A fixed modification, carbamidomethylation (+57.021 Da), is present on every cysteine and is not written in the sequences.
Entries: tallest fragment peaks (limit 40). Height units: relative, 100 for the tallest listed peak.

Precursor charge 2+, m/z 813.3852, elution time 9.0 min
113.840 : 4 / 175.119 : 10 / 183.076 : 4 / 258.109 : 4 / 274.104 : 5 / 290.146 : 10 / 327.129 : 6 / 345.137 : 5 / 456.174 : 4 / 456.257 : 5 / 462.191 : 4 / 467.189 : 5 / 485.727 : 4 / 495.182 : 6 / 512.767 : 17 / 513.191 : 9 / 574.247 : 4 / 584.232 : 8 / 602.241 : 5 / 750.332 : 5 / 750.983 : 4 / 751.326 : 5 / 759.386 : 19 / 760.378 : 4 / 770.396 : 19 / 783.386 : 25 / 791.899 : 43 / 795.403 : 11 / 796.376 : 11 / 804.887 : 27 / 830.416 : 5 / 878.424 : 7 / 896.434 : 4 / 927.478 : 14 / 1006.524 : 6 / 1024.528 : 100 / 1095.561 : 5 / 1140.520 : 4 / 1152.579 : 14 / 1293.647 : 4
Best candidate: EAGSEGAPPAPEEEKK
Reliability: 99%
Modified residues: none
Formula: C68H108N18O28
Error: -1.4 ppm
Matched intensity: 57%
Cleavages seen: 8 of 15
Species: Bos taurus
Measured neutral mass: 1624.756 Da
Explained peaks: y9 at 1024.528, p-NH3^2 at 804.887, y6 at 759.386, y9^2 at 512.767, y8 at 927.478, y11 at 1152.579, b6-H2O at 513.191, b7-H2O at 584.232, b4-H2O at 327.129, y9-H2O at 1006.524, y7 at 830.416, y10 at 1095.561, b4 at 345.137, b7 at 602.241, internal GSE at 274.104, b3 at 258.109, b2-H2O at 183.076, a7 at 574.247, b5-H2O at 456.174

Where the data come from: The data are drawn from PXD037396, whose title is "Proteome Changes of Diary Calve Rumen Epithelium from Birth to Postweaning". Origin (species): Bos taurus. The study follows how the rumen epithelium of dairy calves changes in protein make-up from birth to after weaning. Male Holstein calves were sampled at day 0, 30, 60 and 90 of age, five per age. Their rumen epithelium was profiled by label-free shotgun proteomics. The sample: strain: Holstein; material: rumen epithelium. The enzyme used for digestion was trypsin. Spectra were acquired by HCD fragmentation; the instrument was Q Exactive HF.